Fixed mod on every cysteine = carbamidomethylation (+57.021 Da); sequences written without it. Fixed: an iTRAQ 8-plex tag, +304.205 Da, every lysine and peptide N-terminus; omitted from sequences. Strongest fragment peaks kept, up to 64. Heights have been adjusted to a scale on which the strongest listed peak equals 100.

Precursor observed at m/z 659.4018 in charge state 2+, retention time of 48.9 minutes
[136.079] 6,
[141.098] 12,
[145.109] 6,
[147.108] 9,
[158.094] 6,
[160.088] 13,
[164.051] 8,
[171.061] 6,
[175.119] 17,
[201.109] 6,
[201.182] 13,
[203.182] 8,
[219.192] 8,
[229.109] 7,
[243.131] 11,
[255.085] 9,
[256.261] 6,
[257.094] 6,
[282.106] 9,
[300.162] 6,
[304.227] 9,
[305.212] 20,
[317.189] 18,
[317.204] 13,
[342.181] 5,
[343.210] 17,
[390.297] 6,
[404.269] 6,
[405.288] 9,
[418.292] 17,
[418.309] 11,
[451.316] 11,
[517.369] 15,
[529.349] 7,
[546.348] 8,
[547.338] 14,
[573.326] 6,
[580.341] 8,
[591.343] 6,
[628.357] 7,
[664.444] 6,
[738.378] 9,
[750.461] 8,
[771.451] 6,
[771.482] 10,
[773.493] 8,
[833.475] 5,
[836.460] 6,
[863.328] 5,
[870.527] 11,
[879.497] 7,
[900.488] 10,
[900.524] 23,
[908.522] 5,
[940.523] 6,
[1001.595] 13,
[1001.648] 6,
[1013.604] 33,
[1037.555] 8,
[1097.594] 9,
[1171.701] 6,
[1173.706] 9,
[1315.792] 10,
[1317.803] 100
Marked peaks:
  175.12 y1 +R
  317.19 y3 +AA
  771.48 y7
  900.52 y8 +E
  418.29 b1 +I
  547.34 b2 +E
  773.49 b4 +LL
  158.09 y1-NH3
  300.16 y3-NH3
  390.30 a1
  1317.80 precursor
  305.21 tag ion
Top hit: IELLIDAAR
How sure: firm
Modifications: only the fixed ones | Matched intensity: 35% | Organism: Mus musculus | Precursor neutral mass: 1316.789 Da | Order taken from the database: I5-D6

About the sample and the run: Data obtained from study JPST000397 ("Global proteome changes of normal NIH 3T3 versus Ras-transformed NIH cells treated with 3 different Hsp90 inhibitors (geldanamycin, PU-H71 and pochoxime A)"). organism=Mus musculus. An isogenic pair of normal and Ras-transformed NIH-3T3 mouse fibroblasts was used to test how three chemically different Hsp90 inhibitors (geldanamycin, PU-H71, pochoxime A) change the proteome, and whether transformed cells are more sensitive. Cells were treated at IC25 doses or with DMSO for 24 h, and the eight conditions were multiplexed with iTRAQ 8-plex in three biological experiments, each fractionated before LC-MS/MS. Cell pellets after 24 h inhibitor or DMSO treatment; tryptic digestion, iTRAQ 8-plex labelling, peptide fractionation, LC-MS/MS on TripleTOF 5600, quantification with ProteinPilot. Conditions of this sample: material: cultured fibroblast cells; time: 24 h treatment; medium: DMEM with 10% fetal bovine serum; mixed in run: normal NIH-3T3 and Ras-transformed NIH-3T3 cells treated with vehicle (DMSO), geldanamycin, PU-H71 or pochoxime A. Digestion enzyme: trypsin. The mass spectrometer used for acquisition was TripleTOF 5600.